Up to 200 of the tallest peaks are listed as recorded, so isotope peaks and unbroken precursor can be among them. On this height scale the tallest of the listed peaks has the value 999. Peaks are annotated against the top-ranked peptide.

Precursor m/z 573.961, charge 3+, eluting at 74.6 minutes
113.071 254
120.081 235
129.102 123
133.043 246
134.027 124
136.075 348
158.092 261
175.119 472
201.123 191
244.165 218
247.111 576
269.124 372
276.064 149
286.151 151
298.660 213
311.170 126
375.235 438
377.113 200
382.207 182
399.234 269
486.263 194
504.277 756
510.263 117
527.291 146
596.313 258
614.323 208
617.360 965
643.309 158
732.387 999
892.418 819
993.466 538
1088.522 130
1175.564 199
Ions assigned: y1 (175.119); y3 (375.235); y4 (504.277); y5 (617.360); y6 (732.387); y7 (892.418); y8 (993.466); b2 (286.151); b3 (399.234); b4 (527.291); b5 (614.323); y1-17 (158.092); y4-18 (486.263); y10-18 (1175.564); b2-17 (269.124); b3-17 (382.207); b4-17 (510.263); b5-18 (596.313); b5-18^2+ (298.660); int SL (201.123); int C(cam)D (276.064); int TC(cam)D (377.113); C(cam) immonium (133.043)
Matches:
1) RQ(deam)LQSLTC(cam)DLESLR 0.90
2) R(cit)QLQSLTC(cam)DLESLR 0.05
Formula: C70H122N22O26S
Calculated monoisotopic mass: 1718.8621 Da

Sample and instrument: Source species: Homo sapiens. Peptides were produced with trypsin as the protease. Peptide fragmentation: HCD.